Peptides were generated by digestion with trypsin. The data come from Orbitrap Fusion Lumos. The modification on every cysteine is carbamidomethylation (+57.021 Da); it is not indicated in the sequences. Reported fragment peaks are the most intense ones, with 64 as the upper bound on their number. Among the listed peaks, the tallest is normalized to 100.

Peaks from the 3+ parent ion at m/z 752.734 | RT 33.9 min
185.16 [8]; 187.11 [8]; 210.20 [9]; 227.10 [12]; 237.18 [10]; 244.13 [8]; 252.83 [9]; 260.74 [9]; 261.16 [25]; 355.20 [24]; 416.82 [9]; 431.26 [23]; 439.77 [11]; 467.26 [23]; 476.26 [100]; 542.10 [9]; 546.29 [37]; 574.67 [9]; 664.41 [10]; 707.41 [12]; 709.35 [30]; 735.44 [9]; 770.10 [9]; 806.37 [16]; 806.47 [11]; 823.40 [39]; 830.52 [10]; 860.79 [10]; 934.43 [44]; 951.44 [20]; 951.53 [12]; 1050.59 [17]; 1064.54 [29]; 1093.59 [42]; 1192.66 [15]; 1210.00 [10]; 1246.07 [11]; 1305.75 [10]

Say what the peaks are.
934.43 -> y8-NH3 | 1093.59 -> b11 | 823.40 -> y7 | 546.29 -> y5 | 709.35 -> y6 | 1064.54 -> y9 | 261.16 -> y2 | 355.20 -> int(PEK) | 431.26 -> y4 | 806.37 -> y7-NH3 | 1192.66 -> b12 | 227.10 -> int(PE) | 707.41 -> b7 | 806.47 -> b8 | 1305.75 -> b13 | 244.13 -> y2-NH3

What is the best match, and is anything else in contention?
AAPEKPIVATDVLQNYDGINK
P(correct): 99%
Could also be: none